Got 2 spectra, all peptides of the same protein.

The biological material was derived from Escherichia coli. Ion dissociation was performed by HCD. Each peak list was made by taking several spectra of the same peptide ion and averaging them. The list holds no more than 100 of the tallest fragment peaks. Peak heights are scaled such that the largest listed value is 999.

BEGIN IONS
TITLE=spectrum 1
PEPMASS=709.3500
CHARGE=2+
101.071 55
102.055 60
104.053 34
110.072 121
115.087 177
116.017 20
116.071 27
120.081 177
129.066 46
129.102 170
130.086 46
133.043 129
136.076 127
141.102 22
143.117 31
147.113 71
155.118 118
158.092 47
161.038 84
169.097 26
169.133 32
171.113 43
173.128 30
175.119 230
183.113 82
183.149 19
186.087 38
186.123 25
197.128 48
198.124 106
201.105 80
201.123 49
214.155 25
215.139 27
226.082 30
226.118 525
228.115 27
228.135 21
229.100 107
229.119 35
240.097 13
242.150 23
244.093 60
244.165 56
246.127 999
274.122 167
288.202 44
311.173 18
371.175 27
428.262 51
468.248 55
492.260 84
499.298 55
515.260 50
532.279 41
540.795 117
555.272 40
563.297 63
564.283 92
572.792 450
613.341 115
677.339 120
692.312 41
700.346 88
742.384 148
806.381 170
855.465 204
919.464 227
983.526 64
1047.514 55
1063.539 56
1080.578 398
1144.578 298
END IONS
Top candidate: C(cam)LPQLENAGM(ox)LR (0.99)
Ions assigned:
imm(Q): 101.071
imm(E): 102.055
imm(M): 104.053
internal AG: 129.066
a_1: 133.043
y_1-NH3: 158.092
y_1: 175.119
internal NA: 186.087
internal PQ-CO: 198.124
internal QL-CO: 214.155
internal EN-H2O: 226.082
internal PQ: 226.118
internal QL: 242.150
internal EN: 244.093
a_2: 246.127
b_2: 274.122
y_2: 288.202
b_3: 371.175
y_4-CH4SO: 428.262
internal PQLE: 468.248
y_4: 492.260
y_5-CH4SO: 499.298
y_9-H2O++: 515.260
y_10-CH4SO++: 540.795
y_5: 563.297
y_10-NH3++: 564.283
y_10++: 572.792
y_6-CH4SO: 613.341
y_6: 677.339
prec-H2O++: 700.346
y_7-CH4SO: 742.384
y_7: 806.381
y_8-CH4SO: 855.465
y_8: 919.464
y_9-CH4SO: 983.526
y_10-CH4SO: 1080.578
y_10: 1144.578

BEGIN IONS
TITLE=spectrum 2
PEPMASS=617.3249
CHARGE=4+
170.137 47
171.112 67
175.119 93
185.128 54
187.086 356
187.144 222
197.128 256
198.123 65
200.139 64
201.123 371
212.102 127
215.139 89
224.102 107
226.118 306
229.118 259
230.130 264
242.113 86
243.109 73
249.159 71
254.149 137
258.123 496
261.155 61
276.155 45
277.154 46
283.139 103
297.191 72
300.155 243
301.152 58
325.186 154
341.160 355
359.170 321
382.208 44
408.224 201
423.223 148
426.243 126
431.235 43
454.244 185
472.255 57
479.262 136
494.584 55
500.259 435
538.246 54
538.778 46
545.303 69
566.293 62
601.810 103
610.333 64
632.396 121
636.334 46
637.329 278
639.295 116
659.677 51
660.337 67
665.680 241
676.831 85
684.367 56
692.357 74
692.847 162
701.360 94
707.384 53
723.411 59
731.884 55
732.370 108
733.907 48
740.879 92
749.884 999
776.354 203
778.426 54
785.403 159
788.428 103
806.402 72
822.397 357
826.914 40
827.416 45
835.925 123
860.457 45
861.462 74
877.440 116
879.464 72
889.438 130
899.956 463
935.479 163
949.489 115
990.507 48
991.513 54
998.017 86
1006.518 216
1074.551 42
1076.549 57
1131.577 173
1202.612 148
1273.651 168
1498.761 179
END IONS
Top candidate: AWTIPVGATAPQAAGKIHTDFEKG (0.99)
Ions assigned:
internal TI-CO: 187.144
internal PV: 197.128
internal PQ-CO: 198.123
internal TI: 215.139
internal PQ: 226.118
a_2: 230.130
internal PVG: 254.149
b_2: 258.123
internal GATA: 301.152
internal PVGA: 325.186
b_3-H2O: 341.160
b_3: 359.170
b_4-H2O: 454.244
b_4: 472.255
y_14+++: 500.259
y_10++: 566.293
y_11++: 601.810
y_12++: 637.329
y_20+++: 665.680
y_13-H2O++: 692.357
y_13-NH3++: 692.847
y_13++: 701.360
b_7-H2O: 707.384
y_14-H2O++: 740.879
y_14++: 749.884
b_8-H2O: 778.426
y_15++: 785.403
y_16-H2O++: 826.914
y_16-NH3++: 827.416
y_16++: 835.925
b_9-H2O: 879.464
y_18++: 899.956
y_19++: 949.489
y_20++: 998.017
y_9: 1074.551
y_10: 1131.577
y_11: 1202.612
y_12: 1273.651
y_14: 1498.761

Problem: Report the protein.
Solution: Ribosome-binding ATPase YchF (ychF, P0ABU2).

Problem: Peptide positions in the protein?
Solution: CLPQLENAGMLR (168-179), AWTIPVGATAPQAAGKIHTDFEKG (292-315).

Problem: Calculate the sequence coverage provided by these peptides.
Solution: covered=36; length=363 residues; coverage=10%